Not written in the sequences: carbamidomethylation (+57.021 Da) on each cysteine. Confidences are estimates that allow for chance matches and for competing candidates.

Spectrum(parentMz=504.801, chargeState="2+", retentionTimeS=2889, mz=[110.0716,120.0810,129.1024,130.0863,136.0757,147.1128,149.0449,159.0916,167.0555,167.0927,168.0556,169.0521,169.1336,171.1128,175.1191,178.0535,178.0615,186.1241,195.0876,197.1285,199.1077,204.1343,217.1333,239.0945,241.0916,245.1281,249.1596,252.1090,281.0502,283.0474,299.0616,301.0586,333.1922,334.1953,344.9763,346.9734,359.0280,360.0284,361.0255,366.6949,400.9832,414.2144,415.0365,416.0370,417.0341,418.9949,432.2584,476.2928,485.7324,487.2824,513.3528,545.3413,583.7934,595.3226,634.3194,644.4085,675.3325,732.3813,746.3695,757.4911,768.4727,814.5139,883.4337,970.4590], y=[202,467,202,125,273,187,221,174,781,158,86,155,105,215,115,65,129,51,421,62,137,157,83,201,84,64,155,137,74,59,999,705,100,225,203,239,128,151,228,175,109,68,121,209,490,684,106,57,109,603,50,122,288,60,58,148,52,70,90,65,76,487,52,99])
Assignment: GHGLVLLGSR, almost certain, 99%
PTMs: none | Chemical formula: C44H77N15O12 | Bond coverage: 7 of 9 | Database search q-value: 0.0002 | Protein's organism: Phaffia rhodozyma | Observed mass: 1007.587 Da | Order not shown by the fragments: L7-S9
Peak labels:
* 110.0716 = immonium H
* 167.0927 = a2
* 175.1191 = y1
* 195.0876 = b2
* 252.1090 = b3
* 432.2584 = y4
* 476.2928 = y9++
* 545.3413 = y5
* 644.4085 = y6
* 757.4911 = y7
* 814.5139 = y8

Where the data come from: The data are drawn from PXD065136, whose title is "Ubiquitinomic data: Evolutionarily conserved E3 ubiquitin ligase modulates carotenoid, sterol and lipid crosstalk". The sample was obtained from Phaffia rhodozyma. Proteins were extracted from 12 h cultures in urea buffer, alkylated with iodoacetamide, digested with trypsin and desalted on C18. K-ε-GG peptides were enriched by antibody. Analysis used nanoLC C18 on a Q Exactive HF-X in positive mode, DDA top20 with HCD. Sample details: strain: CBS 6938; genotype: wild type; material: cells; time: 12 h culture; extract: K-ε-GG ubiquitin remnant peptide enrichment. Digested with trypsin. Instrument used: Q Exactive HF-X. Fragmentation used: HCD.